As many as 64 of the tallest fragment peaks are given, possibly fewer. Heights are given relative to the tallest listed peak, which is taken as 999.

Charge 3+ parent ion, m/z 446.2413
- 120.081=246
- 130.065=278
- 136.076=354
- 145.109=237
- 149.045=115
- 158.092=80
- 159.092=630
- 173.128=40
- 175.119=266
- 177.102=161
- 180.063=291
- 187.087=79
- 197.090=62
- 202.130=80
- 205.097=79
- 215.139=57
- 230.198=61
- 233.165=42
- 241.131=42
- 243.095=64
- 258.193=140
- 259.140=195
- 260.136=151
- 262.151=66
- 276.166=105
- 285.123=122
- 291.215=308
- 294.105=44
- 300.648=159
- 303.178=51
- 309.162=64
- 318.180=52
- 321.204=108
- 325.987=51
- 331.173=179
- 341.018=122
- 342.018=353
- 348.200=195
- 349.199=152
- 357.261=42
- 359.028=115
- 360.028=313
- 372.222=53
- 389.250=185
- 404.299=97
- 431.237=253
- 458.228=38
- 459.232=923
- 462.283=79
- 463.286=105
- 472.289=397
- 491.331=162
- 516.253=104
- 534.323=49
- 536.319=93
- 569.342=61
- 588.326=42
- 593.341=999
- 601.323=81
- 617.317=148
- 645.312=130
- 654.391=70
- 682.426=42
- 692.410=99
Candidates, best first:
1) (+144.10)-DAQWVGFITR: 99%
Mods: an iTRAQ 4-plex tag on the N-terminus
Theoretical neutral mass: 1335.7057 Da
Mass error: -2.7 ppm
Cleavages seen: 9 of 9
From protein: Acid ceramidase (Asah1, Q9WV54)
Taxon: Mus musculus
Observed mass: 1335.702 Da
Stretches of unproven order: none
Annotation: 120.081 is imm. F | 145.109 is cleaved tag | 158.092 is y1-NH3 | 159.092 is imm. W | 175.119 is y1 | 177.102 is int GF-CO | 205.097 is int GF | 215.139 is int IT | 259.140 is y2-NH3 | 260.136 is b1 | 276.166 is y2 | 303.178 is a2 | 318.180 is int GFI | 331.173 is b2 | 372.222 is y3-NH3 | 389.250 is y3 | 431.237 is a3 | 459.232 is b3 | 536.319 is y4 | 593.341 is y5 | 617.317 is a4 | 645.312 is b4 | 692.410 is y6

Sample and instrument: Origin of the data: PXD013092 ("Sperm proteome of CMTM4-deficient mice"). Organism: Mus musculus. Sample details: material: sperm; itraq mix: Cmtm4 knockout and wild type. Protease used: trypsin. The mass spectrometer used for acquisition was Q Exactive.